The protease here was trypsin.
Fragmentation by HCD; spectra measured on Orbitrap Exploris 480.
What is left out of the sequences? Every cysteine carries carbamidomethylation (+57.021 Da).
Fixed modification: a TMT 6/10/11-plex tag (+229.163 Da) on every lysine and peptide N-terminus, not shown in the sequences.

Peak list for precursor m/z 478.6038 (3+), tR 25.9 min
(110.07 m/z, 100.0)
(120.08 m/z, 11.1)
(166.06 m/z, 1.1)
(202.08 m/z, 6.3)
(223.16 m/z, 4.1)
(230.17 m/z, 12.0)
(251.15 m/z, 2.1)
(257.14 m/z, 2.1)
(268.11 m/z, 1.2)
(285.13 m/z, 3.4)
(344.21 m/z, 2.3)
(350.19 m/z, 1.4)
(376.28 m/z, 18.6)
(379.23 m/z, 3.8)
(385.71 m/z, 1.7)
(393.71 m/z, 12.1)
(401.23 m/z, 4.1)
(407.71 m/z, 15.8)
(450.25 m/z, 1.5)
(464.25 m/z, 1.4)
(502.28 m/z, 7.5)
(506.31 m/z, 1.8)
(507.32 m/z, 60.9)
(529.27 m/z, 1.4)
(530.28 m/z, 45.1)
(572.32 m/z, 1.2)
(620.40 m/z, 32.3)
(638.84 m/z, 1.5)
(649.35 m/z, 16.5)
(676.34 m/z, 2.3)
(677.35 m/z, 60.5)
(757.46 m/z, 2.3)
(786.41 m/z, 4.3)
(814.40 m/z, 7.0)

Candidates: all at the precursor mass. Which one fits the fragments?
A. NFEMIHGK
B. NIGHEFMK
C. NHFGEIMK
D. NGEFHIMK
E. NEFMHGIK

NGEFHIMK, choice D. A count of matched b and y ions gives 2 for A, 4 for B, 7 for C, 12 for D and 2 for E.

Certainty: confident, 99%
Fragment annotation: 376.28 -> y1, 507.32 -> y2, 620.40 -> y3, 757.46 -> y4, 379.23 -> y4++, 344.21 -> b1, 401.23 -> b2, 530.28 -> b3, 677.35 -> b4, 814.40 -> b5, 407.71 -> b5++, 464.25 -> b6++, 502.28 -> a3, 649.35 -> a4, 786.41 -> a5, 223.16 -> internal HI-CO, 251.15 -> internal HI, 257.14 -> internal FH-CO, 285.13 -> internal FH, 110.07 -> immonium H, 120.08 -> immonium F, 230.17 -> whole tag